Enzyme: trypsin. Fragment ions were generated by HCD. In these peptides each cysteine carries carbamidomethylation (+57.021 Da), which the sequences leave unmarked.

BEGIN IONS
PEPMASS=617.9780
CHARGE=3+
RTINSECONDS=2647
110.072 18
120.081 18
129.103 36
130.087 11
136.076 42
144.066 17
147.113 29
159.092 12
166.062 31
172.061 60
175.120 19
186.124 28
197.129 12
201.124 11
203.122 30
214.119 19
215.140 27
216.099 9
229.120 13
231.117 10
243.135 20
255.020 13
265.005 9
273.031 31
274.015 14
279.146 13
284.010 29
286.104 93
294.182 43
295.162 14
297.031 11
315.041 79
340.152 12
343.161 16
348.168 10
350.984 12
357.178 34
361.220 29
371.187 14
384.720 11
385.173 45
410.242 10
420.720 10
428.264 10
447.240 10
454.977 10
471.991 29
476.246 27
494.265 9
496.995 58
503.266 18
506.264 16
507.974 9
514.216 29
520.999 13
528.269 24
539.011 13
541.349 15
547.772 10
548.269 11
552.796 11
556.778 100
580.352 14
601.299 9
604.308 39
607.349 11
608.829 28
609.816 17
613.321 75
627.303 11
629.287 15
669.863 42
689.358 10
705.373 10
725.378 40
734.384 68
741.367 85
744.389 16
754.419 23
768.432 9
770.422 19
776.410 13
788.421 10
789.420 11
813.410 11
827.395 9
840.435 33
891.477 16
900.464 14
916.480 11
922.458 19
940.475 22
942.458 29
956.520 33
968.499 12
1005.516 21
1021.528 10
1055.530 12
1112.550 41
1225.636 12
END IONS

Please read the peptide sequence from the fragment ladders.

Given a precursor m/z of 617.9780 and a charge of 3+, the neutral mass equals 1850.912 Da.

Reading the y ions from the C-terminus, with water plus a proton (19.018) as the start:
y1 175.120: +156.102 = R
y3 361.220: +186.100 = perhaps S + V (order unknown)
y4 476.246: +115.026 = D
y5 604.308: +128.062 = Q
y6 741.367: +137.059 = H
y7 840.435: +99.068 = V
y8 968.499: +128.064 = Q
y9 1055.530: +87.031 = S
y10 1112.550: +57.020 = G
y11 1225.636: +113.086 = L/I
Step from the last y ion to MH+: 626.28 = an unread stretch

Here is the b series, read from the N-terminus and starting from a proton (1.007):
b 172.061: +171.054 = perhaps G + N (order unknown)
b 286.104: +114.043 = N
b 385.173: +99.069 = V
b 514.216: +129.043 = E
b 627.303: +113.087 = L/I

These singly charged ions give only part of the sequence: (171.054 Da)NVELLGSQVHQD(186.100 Da)R. L is written for L/I.

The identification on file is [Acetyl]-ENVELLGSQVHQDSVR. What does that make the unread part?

171.054 Da is [Acetyl]-E, whose residues add up to 171.053.
186.100 Da is SV, whose residues add up to 186.100.
Its calculated mass is 1850.912 Da, and the precursor gives 1850.912.

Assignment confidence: 99%
Fragment annotation: 556.78 (y10^2), 286.10 (b2), 741.37 (y6), 613.32 (y11^2), 734.38 (y13^2), 172.06 (b1), 385.17 (b3), 669.86 (y12^2), 1112.55 (y10), 725.38 (y13-18^2), 604.31 (y5), 357.18 (a3), 840.44 (y7), 514.22 (b4), 361.22 (y3), 186.12 (internal NV-28), 215.14 (internal EL-28), 476.25 (y4), 528.27 (y9^2), 243.14 (internal EL), 214.12 (internal NV), 175.12 (y1), 110.07 (imm H), 144.07 (a1), 343.16 (internal NVE), 371.19 (y6^2), 229.12 (internal VE), 1055.53 (y9), 1225.64 (y11), 968.50 (y8), 201.12 (internal VE-28), 548.27 (y10-17^2), 627.30 (b5), 420.72 (y7^2), 547.77 (y10-18^2), 216.10 (internal SQ)